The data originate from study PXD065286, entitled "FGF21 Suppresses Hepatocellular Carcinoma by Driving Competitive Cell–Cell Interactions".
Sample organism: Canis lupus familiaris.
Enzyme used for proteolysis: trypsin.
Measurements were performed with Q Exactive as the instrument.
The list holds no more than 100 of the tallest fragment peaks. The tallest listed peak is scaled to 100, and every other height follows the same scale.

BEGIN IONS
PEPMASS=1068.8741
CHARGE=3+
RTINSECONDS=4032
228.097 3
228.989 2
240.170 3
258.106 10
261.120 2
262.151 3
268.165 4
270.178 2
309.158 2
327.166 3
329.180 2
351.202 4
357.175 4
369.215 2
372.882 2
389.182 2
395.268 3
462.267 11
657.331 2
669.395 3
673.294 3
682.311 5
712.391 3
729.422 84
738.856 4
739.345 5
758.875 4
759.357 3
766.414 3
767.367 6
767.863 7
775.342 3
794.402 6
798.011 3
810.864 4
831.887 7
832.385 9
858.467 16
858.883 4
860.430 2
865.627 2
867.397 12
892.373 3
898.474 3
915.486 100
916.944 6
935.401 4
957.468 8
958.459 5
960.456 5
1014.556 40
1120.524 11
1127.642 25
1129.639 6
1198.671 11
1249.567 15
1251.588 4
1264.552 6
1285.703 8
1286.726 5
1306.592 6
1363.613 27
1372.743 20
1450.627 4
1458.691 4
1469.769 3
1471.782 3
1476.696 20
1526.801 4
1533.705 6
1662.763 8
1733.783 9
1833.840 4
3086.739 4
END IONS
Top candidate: IVTVEDHYYEGGIGEAVSSALVGEPGITVSR (0.99)
Modifications: none | Chemical formula: C141H222N36O49 | Monoisotopic mass: 3203.5986 Da | Backbone bonds with an ion: 20 of 30 | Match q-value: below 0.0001 | Source protein: transketolase (TKT, A0A8P0P403) | Protein positions: 632-662 | Species: Canis lupus | Precursor neutral mass: 3203.600 Da
Annotation:
ion	m/z
GEA internal	258.106
y2	262.151
PGI internal	268.165
LVG internal	270.178
EGGI internal	357.175
PGIT internal	369.215
b4-H2O	395.268
y4	462.267
b12-H2O++	673.294
b12++	682.311
y7-NH3	712.391
y7	729.422
b13++	738.856
b14++	767.367
b14++ 13C	767.863
b7	794.402
b15++	831.887
b15++ 13C	832.385
y8	858.467
b16++	867.397
y9-NH3	898.474
y9	915.486
b17++	916.944
b8	957.468
b18++	960.456
y10	1014.556
b9	1120.524
y11	1127.642
y12	1198.671
b10	1249.567
y13	1285.703
b11	1306.592
b12	1363.613
y14	1372.743
b13-H2O	1458.691
b13	1476.696
b14	1533.705
b15	1662.763
b16	1733.783